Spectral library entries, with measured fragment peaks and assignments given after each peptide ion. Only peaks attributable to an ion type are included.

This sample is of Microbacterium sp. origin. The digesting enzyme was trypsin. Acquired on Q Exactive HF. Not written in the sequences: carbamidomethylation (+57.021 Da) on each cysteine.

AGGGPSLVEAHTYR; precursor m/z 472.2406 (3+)
peak 101.072 / 68.0 a2+
peak 102.055 / 8.1 imm E
peak 110.072 / 38.4 imm H
peak 115.050 / 16.6 internal-GG
peak 127.087 / 36.7 internal-GP-CO
peak 129.066 / 100.0 b2+
peak 155.082 / 20.3 internal-GP
peak 157.097 / 24.3 internal-PS-CO
peak 167.082 / 20.0 internal-PS-H2O
peak 172.072 / 19.6 internal-GGG
peak 173.129 / 28.4 internal-SL-CO
peak 175.120 / 45.7 y1+
peak 185.092 / 28.1 internal-PS
peak 185.165 / 10.8 internal-LV-CO
peak 186.088 / 23.4 b3+
peak 201.123 / 26.2 internal-SL
peak 213.159 / 7.8 internal-LV
peak 229.117 / 5.7 internal-VE
peak 280.165 / 19.8 internal-PSL-H2O
peak 298.176 / 23.2 internal-PSL
peak 438.221 / 5.7 y7++
peak 439.229 / 28.5 y3+
peak 576.291 / 52.1 y4+
peak 647.323 / 40.4 y5+
peak 776.367 / 94.8 y6+
peak 875.437 / 92.8 y7+
peak 988.524 / 31.8 y8+
peak 1075.550 / 29.0 y9+
Reliability: high, 99%

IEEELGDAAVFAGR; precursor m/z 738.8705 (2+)
peak 102.055 / 8.8 imm E
peak 112.087 / 1.1 imm R-NH3
peak 158.092 / 2.5 y1-NH3+
peak 171.112 / 1.1 internal-LG
peak 175.119 / 6.6 y1+
peak 215.139 / 46.4 a2+
peak 225.124 / 2.0 b2-H2O+
peak 231.098 / 7.0 internal-EE-CO
peak 232.140 / 9.3 y2+
peak 241.082 / 16.3 internal-EE-H2O
peak 243.134 / 61.5 b2+
peak 244.092 / 2.1 internal-GDA
peak 259.092 / 27.0 internal-EE
peak 286.141 / 4.1 internal-LGD
peak 303.178 / 11.4 y3+
peak 315.130 / 2.2 internal-GDAA
peak 354.167 / 6.7 b3-H2O+
peak 357.177 / 2.2 internal-LGDA
peak 370.125 / 9.0 internal-EEE-H2O
peak 372.176 / 20.7 b3+
peak 388.134 / 13.5 internal-EEE
peak 433.217 / 2.7 y4-NH3+
peak 450.246 / 26.8 y4+
peak 473.226 / 3.7 a4+
peak 483.209 / 5.0 b4-H2O+
peak 501.219 / 15.2 b4+
peak 549.314 / 13.5 y5+
peak 586.308 / 3.0 a5+
peak 614.298 / 1.0 b5+
peak 620.352 / 22.6 y6+
peak 691.389 / 39.5 y7+
peak 806.416 / 19.4 y8+
peak 845.430 / 1.2 y9-H2O+
peak 863.437 / 100.0 y9+
peak 976.522 / 43.2 y10+
peak 1087.553 / 3.1 y11-H2O+
peak 1105.563 / 21.0 y11+
peak 1216.592 / 5.7 y12-H2O+
peak 1234.606 / 33.2 y12+
peak 1345.628 / 2.8 y13-H2O+
peak 1363.645 / 6.0 y13+
Reliability: high, 99%

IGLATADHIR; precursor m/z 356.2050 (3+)
peak 74.061 / 1.1 imm T
peak 86.097 / 100.0 imm L/I
peak 143.118 / 36.4 a2+
peak 145.097 / 5.8 internal-AT-CO
peak 157.134 / 3.2 internal-LA-CO
peak 171.113 / 23.9 b2+
peak 173.092 / 4.2 internal-AT
peak 175.119 / 5.9 y1+
peak 185.129 / 1.1 internal-LA
peak 242.150 / 2.8 internal-GLA
peak 288.203 / 2.9 y2+
peak 425.262 / 10.5 y3+
peak 540.287 / 4.7 y4+
peak 611.328 / 9.3 y5+
peak 712.375 / 10.6 y6+
peak 765.401 / 2.1 y7-H2O+
peak 783.408 / 9.4 y7+
Reliability: high, 99%

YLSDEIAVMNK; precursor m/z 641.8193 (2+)
peak 129.103 / 24.8 y1-H2O+
peak 130.086 / 14.9 y1-NH3+
peak 136.076 / 100.0 imm Y
peak 147.113 / 10.6 y1+
peak 171.113 / 6.2 internal-AV
peak 173.128 / 10.6 internal-LS-CO
peak 201.124 / 3.4 internal-LS
peak 249.160 / 64.6 a2+
peak 261.156 / 5.9 y2+
peak 277.155 / 14.3 b2+
peak 392.197 / 11.7 y3+
peak 491.267 / 4.3 y4+
peak 562.303 / 5.8 y5+
peak 675.390 / 4.5 y6+
peak 1006.486 / 19.3 y9+
Reliability: high, 99%